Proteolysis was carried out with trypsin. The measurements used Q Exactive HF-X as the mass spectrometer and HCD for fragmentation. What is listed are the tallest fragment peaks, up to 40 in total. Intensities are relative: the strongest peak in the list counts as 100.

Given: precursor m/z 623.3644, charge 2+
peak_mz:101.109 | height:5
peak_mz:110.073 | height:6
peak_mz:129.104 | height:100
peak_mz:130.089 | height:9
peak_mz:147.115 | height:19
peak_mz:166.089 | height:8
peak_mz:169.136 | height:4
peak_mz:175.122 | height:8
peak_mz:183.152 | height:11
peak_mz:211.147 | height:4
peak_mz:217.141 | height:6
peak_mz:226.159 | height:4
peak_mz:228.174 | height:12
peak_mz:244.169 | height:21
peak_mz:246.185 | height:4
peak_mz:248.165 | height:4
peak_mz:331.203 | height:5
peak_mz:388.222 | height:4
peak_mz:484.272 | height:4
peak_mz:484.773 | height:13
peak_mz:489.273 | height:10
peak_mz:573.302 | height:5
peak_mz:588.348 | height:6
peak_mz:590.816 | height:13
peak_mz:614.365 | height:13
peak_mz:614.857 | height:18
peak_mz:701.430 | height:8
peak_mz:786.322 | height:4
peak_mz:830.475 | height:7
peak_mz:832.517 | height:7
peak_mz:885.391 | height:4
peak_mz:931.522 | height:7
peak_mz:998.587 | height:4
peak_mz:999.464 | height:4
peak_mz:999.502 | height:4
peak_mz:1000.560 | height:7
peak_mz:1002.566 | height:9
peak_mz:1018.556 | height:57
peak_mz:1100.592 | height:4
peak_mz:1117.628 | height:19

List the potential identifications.
- KVSTELVTGSPK (near certain, 99%)

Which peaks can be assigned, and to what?
| m/z | ion |
|---|---|
| 129.104 | y1-H2O |
| 1018.556 | y10 |
| 244.169 | y2 |
| 147.115 | y1 |
| 1117.628 | y11 |
| 614.857 | parent-NH3++ |
| 614.365 | parent-H2O++ |
| 228.174 | b2 |
| 489.273 | y5 |
| 130.089 | y1-NH3 |
| 1002.566 | b10 |
| 701.430 | y7 |
| 931.522 | y9 |
| 830.475 | y8 |
| 588.348 | y6 |
| 331.203 | y3 |
| 101.109 | a1 |
| 1100.592 | y11-NH3 |
| 226.159 | y2-H2O |
| 388.222 | y4 |
| 211.147 | b2-NH3 |

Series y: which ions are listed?
y1, y2, y3, y4, y5, y6, y7, y8, y9, y10 and y11.